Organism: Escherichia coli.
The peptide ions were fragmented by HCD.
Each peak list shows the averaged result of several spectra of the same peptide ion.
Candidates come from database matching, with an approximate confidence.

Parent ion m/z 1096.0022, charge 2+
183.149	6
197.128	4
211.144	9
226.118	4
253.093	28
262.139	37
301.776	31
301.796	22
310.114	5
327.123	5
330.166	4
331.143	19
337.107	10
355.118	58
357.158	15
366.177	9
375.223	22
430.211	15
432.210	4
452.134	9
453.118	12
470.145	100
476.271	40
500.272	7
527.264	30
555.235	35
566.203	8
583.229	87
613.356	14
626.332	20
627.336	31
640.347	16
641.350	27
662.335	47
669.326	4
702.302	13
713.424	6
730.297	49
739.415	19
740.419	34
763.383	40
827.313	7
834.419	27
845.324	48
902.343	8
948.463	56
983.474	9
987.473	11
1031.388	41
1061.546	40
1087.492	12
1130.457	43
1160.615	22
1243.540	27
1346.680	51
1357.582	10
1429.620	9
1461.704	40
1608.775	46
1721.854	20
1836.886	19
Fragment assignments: 262.139 = y2, 375.223 = y3, 476.271 = y4, 662.335 = y6, 763.383 = y7, 834.419 = y8, 948.463 = y9, 1061.546 = y10, 1160.615 = y11, 1346.680 = y13, 1461.704 = y14, 1608.775 = y15, 1721.854 = y16, 1836.886 = y17, 987.473 = y18++, 355.118 = b3, 470.145 = b4, 583.229 = b5, 730.297 = b6, 845.324 = b7, 902.343 = b8, 1031.388 = b9, 1130.457 = b10, 1243.540 = b11, 1357.582 = b12, 337.107 = b3-H2O, 452.134 = b4-H2O, 827.313 = b7-H2O, 327.123 = a3, 555.235 = a5, 702.302 = a6, 1087.492 = precursor-NH3++, 253.093 = internal-HD, 310.114 = internal-GHD, 330.166 = internal-TLD, 366.177 = internal-HDL
Call: C[Carbamidomethyl]GHDLFDGEVINATGETLDK
Assignment confidence: 99%
Monoisotopic mass: 2189.9899 Da | Bond coverage: 16 of 19 | Source protein: Thioredoxin 2 (trxC, P0AGG4) | Residues: 28-47 | Taxon: Escherichia coli